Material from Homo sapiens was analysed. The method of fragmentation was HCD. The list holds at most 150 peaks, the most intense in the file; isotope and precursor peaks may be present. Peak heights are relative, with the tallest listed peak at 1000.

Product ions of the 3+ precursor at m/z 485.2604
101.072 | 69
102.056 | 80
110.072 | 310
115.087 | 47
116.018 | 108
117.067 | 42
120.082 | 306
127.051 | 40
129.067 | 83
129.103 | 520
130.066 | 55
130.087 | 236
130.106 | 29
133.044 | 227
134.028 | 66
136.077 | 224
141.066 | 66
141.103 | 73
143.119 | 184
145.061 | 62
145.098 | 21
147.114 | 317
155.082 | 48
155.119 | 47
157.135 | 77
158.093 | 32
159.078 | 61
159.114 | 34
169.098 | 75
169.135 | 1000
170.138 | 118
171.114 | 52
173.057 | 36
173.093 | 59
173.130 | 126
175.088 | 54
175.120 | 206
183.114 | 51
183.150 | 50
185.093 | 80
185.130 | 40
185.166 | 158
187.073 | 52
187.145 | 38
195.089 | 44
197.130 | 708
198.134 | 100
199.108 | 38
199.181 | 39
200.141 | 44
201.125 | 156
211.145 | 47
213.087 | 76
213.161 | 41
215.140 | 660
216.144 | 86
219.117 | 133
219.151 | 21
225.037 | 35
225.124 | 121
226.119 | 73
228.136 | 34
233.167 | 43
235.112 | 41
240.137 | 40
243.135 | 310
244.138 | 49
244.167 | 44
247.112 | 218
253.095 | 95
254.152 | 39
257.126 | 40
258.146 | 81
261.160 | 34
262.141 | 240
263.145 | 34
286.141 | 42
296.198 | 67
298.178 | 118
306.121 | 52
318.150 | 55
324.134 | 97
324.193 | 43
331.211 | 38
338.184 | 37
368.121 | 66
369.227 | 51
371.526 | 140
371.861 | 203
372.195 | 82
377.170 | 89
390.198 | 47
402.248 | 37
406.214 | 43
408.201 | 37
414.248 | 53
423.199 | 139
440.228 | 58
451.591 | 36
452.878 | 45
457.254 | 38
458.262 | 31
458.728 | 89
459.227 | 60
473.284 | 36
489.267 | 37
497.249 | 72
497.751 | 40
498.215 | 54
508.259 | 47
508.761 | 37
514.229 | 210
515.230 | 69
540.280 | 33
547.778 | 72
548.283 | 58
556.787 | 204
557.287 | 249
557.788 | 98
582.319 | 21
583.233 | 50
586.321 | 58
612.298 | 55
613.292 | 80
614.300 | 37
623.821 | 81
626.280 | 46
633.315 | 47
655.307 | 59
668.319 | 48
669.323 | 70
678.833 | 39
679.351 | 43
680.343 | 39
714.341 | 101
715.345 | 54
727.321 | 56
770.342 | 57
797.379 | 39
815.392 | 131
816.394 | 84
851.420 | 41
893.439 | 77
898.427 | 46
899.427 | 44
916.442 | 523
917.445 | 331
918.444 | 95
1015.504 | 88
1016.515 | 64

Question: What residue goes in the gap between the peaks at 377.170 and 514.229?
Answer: Difference 137.059, in line with histidine (H) (residue mass 137.059).

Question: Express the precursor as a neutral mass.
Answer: From (m/z − 1.00728) × 3 we get 1452.759 Da.

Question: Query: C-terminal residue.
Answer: Lysine (K)

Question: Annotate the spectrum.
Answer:
147.114 → y1 +K
262.141 → y2 +D
377.170 → y3 +D
514.229 → y4 +H
613.292 → y5 +V
714.341 → y6 +T
815.392 → y7 +T
408.201 → y7(2+)
916.442 → y8 +T
458.728 → y8(2+)
1015.504 → y9 +V
508.259 → y9(2+)
556.787 → y10(2+) +P
371.526 → y10(3+)
243.135 → b2 +EI
129.103 → y1-18
130.087 → y1-17
797.379 → y7-18
898.427 → y8-18
547.778 → y10-18(2+)
225.124 → b2-18
324.193 → b3-18
102.056 → a1
215.140 → a2
296.198 → internal-VPV
298.178 → internal-PVT
338.184 → internal-TVH
368.121 → internal-HDD
110.072 → immonium H
130.106 → y1-18 iso1
216.144 → a2 iso1
244.138 → b2 iso1
263.145 → y2 iso1
459.227 → y8(2+) iso1
508.761 → y9(2+) iso1
515.230 → y4 iso1
548.283 → y10-18(2+) iso1
557.287 → y10(2+) iso1
557.788 → y10(2+) iso2
614.300 → y5 iso1
715.345 → y6 iso1
816.394 → y7 iso1
899.427 → y8-18 iso1
917.445 → y8 iso1
918.444 → y8 iso2
1016.515 → y9 iso1

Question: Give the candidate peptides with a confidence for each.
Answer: EIVPVTTTVHDDK
Probability correct: 99%
Runners-up: none close